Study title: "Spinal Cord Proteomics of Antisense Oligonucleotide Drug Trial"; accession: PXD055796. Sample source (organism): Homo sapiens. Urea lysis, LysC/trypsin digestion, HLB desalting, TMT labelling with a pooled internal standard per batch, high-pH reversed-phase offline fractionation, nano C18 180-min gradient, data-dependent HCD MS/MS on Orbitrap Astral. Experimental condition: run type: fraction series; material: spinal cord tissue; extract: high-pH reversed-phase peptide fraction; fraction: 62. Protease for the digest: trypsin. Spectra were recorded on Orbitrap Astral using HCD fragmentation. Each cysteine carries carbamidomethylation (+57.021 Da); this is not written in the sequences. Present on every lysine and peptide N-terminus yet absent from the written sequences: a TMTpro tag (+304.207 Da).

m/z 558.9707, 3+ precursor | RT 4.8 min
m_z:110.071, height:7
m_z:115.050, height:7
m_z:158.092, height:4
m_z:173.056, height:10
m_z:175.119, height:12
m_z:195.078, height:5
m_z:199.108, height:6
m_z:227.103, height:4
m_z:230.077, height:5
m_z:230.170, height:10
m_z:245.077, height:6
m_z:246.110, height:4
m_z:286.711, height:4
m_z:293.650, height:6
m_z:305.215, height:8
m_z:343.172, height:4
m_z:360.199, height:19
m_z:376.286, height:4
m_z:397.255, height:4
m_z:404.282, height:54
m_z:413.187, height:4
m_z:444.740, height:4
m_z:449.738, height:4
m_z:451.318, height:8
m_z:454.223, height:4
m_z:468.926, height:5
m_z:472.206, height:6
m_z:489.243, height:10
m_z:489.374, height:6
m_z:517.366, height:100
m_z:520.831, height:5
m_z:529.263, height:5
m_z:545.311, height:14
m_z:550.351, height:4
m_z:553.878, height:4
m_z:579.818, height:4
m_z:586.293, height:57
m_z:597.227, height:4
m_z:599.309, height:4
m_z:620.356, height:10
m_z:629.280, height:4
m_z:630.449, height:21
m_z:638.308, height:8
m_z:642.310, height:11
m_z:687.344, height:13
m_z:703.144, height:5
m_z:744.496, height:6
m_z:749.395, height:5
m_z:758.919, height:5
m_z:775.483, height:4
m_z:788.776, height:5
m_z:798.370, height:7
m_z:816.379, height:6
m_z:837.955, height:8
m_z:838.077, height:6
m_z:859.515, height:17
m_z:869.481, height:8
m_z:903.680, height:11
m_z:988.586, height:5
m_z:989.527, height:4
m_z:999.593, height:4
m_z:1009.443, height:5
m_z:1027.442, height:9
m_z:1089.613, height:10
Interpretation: VLIGGDETPEGQR (confidence 99%)
Modifications: only the fixed ones | Molecular formula: C65[13C]7H120N18[15N]2O25 | Calculated monoisotopic mass: 1673.8909 Da | Matched intensity: 67% | Backbone bonds with an ion: 10 of 12 | Species: Homo sapiens | Observed mass: 1673.890 Da | Stretches of unproven order: G11-Q12
Assignments:
y_1 175.12
y_3 360.20
y_4 489.24
y_5 586.29
y_5²⁺ 293.65
y_6 687.34
y_7 816.38
b_1 404.28
b_2 517.37
b_3 630.45
b_5 744.50
b_6 859.52
b_8 1089.61
y_1-NH3 158.09
y_3-NH3 343.17
y_4-NH3 472.21
y_7-H2O 798.37
y_10-H2O 1027.44
a_1 376.29
a_2 489.37
precursor²⁺ 837.96
int GG 115.05
int GD 173.06
int TP 199.11
int PE 227.10
int GGD 230.08
int DE 245.08
whole tag 305.22